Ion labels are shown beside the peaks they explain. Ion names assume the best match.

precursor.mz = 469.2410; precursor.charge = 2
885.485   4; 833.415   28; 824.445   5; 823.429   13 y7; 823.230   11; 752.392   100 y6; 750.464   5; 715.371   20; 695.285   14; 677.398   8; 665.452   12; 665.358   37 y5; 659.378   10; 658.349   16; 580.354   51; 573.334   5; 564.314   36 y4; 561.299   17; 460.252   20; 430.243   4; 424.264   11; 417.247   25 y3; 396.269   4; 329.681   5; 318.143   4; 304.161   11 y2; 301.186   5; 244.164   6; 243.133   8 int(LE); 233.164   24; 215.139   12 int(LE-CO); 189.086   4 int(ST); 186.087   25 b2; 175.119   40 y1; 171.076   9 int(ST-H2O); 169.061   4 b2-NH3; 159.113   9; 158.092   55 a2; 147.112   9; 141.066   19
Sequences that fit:
1. NASTFLER, 99%
Elemental formula: C40H64N12O14
Precursor mass error: +1.0 ppm
Cleavages seen: 7 of 7
Source protein: Leucine zipper protein 1 (Luzp1, Q9ESV1)
Position in protein: 231-238
Taxon: Rattus norvegicus
Order not shown by the fragments: none

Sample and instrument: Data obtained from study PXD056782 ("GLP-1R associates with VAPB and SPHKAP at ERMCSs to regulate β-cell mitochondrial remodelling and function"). The sample analysed here came from Rattus norvegicus. The sample: material: beta cell line (insulinoma cells); extract: anti-FLAG co-immunoprecipitate, on-bead tryptic digest. The proteins had been digested by trypsin. Precursors were fragmented using HCD; instrument: Q Exactive.